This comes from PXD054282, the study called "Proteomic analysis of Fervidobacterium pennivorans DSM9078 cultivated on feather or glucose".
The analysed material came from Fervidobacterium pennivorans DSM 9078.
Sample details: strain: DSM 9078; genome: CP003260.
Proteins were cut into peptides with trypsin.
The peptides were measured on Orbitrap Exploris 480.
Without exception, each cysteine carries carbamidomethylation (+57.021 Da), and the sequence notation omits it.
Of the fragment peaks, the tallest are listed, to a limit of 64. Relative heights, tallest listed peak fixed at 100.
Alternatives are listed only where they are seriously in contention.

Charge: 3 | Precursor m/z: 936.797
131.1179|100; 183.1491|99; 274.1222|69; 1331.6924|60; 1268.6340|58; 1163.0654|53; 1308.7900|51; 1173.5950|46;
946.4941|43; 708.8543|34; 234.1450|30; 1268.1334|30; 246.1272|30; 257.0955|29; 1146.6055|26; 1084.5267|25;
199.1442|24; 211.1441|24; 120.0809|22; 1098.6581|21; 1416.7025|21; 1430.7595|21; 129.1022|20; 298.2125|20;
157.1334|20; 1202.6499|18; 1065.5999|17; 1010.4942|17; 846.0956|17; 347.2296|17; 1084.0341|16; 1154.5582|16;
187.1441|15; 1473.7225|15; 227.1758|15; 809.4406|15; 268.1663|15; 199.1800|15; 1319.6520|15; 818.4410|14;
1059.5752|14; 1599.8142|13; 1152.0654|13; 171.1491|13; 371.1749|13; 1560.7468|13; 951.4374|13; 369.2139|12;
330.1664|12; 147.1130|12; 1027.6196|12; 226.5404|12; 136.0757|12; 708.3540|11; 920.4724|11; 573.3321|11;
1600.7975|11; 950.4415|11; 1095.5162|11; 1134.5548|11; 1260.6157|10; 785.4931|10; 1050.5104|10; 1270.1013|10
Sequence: LCPIGTFGTFDSYFHKQGEYLISK (50%); else ICPIGTFGTFDSYFHKQGEYLISK (50%)
The I/L forms fit the peaks equally well.
Measured neutral mass: 2807.369 Da
Explained peaks (best match):
147.1130 y1
234.1450 y2
347.2296 y3
809.4406 y7
1065.5999 y9
1202.6499 y10
1599.8142 y13
1010.4942 y17++
1084.0341 y18++
1134.5548 y19++
1163.0654 y20++
1268.1334 y22++
274.1222 b2
371.1749 b3
129.1022 y1-H2O
920.4724 y8-NH3
1154.5582 y20-NH3++
246.1272 a2
268.1663 PIG internal
369.2139 PIGT internal
120.0809 Imm-F
136.0757 Imm-Y
1084.5267 y18++ isotope
1268.6340 y22++ isotope